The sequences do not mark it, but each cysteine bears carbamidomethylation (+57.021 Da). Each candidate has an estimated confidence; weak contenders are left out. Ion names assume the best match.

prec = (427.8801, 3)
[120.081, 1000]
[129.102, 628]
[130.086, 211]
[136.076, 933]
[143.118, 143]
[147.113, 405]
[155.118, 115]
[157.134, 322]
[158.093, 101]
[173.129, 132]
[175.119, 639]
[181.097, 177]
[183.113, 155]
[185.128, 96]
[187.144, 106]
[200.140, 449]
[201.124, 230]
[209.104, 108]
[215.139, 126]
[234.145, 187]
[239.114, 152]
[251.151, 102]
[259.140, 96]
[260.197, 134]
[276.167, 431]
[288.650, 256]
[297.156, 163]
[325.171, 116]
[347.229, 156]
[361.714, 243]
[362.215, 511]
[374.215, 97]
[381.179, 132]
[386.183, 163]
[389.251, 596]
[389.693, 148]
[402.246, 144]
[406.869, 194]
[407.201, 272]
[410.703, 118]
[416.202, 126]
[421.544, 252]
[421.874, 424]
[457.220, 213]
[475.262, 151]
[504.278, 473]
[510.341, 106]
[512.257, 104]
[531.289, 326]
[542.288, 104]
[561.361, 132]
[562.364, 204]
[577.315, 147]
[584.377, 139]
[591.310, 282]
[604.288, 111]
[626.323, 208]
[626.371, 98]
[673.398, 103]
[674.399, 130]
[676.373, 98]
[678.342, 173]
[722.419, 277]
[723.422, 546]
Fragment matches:
m/z 175.119: y1 +R
m/z 276.167: y2 +T
m/z 389.251: y3 +L
m/z 504.278: y4 +D
m/z 591.310: y5 +S
m/z 678.342: y6 +S
m/z 386.183: b3 +FTH
m/z 457.220: b4 +A
m/z 604.288: b5 +F
m/z 158.093: y1-NH3
m/z 259.140: y2-NH3
m/z 421.874: p-H2O³⁺
m/z 120.081: Imm-F
Possible identities:
* FTHAFSSDLTR | firm
Molecular formula: C57H84N16O18
Calculated monoisotopic mass: 1280.6149 Da
Precursor error: +2.7 ppm
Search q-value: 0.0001
Order not fixed by the main ion series: F1-H3

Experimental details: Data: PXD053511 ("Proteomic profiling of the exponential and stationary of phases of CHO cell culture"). The sample analysed here came from Cricetulus griseus. Experimental condition: strain: CHO-K1GS (non-antibody producing); material: cell pellet; medium: CD FortiCHO with 4 mM L-glutamine; treatment: cycloheximide before harvest; dose: 100 µg/ml for 5 min; time: 96 h (exponential phase). The protease here was trypsin. Spectra from Orbitrap Eclipse, fragmentation method HCD.